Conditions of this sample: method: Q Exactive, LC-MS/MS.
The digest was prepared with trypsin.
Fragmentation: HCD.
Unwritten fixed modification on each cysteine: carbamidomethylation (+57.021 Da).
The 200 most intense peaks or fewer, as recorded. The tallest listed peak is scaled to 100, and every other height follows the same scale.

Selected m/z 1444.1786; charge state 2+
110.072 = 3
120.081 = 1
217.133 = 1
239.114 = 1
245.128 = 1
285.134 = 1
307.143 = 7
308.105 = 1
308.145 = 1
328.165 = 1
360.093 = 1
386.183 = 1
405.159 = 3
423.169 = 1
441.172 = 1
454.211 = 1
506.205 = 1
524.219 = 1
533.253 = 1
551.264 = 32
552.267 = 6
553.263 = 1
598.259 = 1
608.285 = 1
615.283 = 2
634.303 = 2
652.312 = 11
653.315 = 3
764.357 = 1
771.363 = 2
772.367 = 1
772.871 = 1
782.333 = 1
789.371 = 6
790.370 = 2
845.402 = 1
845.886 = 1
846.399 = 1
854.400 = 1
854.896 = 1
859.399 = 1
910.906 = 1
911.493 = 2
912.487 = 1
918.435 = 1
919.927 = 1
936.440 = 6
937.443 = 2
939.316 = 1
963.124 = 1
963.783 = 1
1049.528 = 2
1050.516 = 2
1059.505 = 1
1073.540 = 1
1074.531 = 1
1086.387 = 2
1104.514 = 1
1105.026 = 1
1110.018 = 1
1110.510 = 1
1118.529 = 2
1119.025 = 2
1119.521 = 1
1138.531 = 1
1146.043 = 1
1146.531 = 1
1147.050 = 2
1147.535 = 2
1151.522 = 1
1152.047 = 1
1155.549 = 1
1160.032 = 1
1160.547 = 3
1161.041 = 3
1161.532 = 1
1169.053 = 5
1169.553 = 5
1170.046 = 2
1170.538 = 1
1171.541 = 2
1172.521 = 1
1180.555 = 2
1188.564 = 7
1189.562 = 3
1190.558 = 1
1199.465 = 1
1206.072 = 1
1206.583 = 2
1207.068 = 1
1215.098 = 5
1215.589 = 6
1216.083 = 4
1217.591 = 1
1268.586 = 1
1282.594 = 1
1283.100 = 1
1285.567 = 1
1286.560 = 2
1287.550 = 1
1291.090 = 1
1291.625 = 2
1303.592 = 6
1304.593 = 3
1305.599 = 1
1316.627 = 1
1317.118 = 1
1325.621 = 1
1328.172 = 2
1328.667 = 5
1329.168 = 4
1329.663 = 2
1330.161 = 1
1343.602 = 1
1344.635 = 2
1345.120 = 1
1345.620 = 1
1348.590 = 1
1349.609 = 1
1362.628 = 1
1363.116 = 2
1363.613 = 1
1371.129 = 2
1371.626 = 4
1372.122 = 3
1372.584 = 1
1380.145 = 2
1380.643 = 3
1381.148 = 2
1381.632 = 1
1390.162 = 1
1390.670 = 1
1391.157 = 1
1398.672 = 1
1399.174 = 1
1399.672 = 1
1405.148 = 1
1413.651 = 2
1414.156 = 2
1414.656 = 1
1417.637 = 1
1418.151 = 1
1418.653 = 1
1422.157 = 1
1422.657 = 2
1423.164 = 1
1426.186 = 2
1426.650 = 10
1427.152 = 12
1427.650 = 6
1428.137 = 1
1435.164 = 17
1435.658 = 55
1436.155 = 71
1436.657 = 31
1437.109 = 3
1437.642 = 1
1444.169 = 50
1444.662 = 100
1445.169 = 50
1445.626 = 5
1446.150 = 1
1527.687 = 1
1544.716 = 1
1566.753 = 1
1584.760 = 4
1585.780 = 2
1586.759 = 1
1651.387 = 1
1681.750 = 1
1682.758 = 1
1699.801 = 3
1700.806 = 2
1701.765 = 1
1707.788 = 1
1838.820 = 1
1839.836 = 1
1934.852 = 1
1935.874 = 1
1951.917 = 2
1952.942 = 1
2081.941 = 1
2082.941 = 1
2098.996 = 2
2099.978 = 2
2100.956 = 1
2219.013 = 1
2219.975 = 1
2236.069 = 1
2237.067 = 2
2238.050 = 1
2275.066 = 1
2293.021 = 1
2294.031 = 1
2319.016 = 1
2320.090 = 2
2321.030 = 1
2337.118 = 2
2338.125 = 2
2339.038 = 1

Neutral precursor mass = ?
2886.343 Da, calculated as (m/z − 1.00728) × 2.

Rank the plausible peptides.
QAGSDRPFTLDDLQYMIFHTPFCK, high, 99%

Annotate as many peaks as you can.
110.07 = imm H, 120.08 = imm F, 217.13 = int(PF-CO), 239.11 = b3-H2O, 245.13 = int(PF), 285.13 = int(FH), 307.14 = y2, 308.11 = int(FC), 308.15 = y2 13C, 386.18 = int(FHT), 405.16 = int(PFC), 423.17 = int(QYM), 441.17 = b5-H2O, 454.21 = y3, 506.21 = int(TPFC), 533.25 = y4-H2O, 551.26 = y4, 552.27 = y4 13C, 598.26 = b6-NH3, 615.28 = b6, 634.30 = y5-H2O, 652.31 = y5, 653.32 = y5 13C, 764.36 = b14-NH3(2+), 771.36 = y6-H2O, 772.37 = y6-H2O 13C, 789.37 = y6, 790.37 = y6 13C, 845.40 = b15-H2O(2+), 845.89 = b15-NH3(2+), 854.40 = b15(2+), 854.90 = b15(2+) 13C, 859.40 = b8, 910.91 = b16-H2O(2+), 918.44 = y7-H2O, 919.93 = b16(2+), 936.44 = y7, 937.44 = y7 13C, 1049.53 = y8, 1073.54 = b10, 1110.02 = b19-NH3(2+), 1110.51 = b19-NH3(2+) 13C, 1118.53 = b19(2+), 1119.03 = b19(2+) 13C, 1119.52 = b19(2+) 13C2, 1160.03 = b20-H2O(2+), 1160.55 = b20-NH3(2+), 1161.04 = b20-NH3(2+) 13C, 1169.05 = b20(2+), 1169.55 = b20(2+) 13C, 1170.05 = b20(2+) 13C2, 1170.54 = b20(2+) 13C3, 1171.54 = b11-NH3, 1180.56 = y9, 1188.56 = b11, 1189.56 = b11 13C, 1190.56 = b11 13C2, 1206.07 = y19-H2O(2+), 1206.58 = y19-NH3(2+), 1215.10 = y19(2+), 1217.59 = b21(2+), 1282.59 = b22-NH3(2+), 1283.10 = b22-NH3(2+) 13C, 1285.57 = b12-H2O, 1286.56 = b12-NH3, 1303.59 = b12, 1304.59 = b12 13C, 1305.60 = b12 13C2, 1325.62 = y10-H2O, 1344.64 = y22(2+), 1362.63 = b23-NH3(2+), 1371.13 = b23(2+), 1371.63 = b23(2+) 13C, 1372.12 = b23(2+) 13C2, 1380.15 = y23(2+), 1380.64 = y23(2+) 13C, 1381.15 = y23(2+) 13C2, 1398.67 = b13-H2O, 1399.67 = b13-H2O 13C, 1435.16 = precursor-H2O(2+), 1435.66 = precursor-NH3(2+), 1436.16 = precursor-NH3(2+) 13C, 1436.66 = precursor-NH3(2+) 13C2, 1527.69 = b14-NH3, 1544.72 = b14, 1566.75 = y12-H2O, 1584.76 = y12, 1699.80 = y13, 1700.81 = y13 13C, 1707.79 = b15, 1838.82 = b16, 1839.84 = b16 13C, 1951.92 = b17, 2081.94 = b18-NH3, 2082.94 = b18-NH3 13C, 2099.00 = b18, 2219.01 = b19-NH3, 2236.07 = b19, 2237.07 = b19 13C, 2320.09 = b20-NH3, 2337.12 = b20, 2338.13 = b20 13C

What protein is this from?
Hydroxymethylglutaryl-CoA synthase, mitochondrial (HMGCS2, P54868), residues 283 to 306.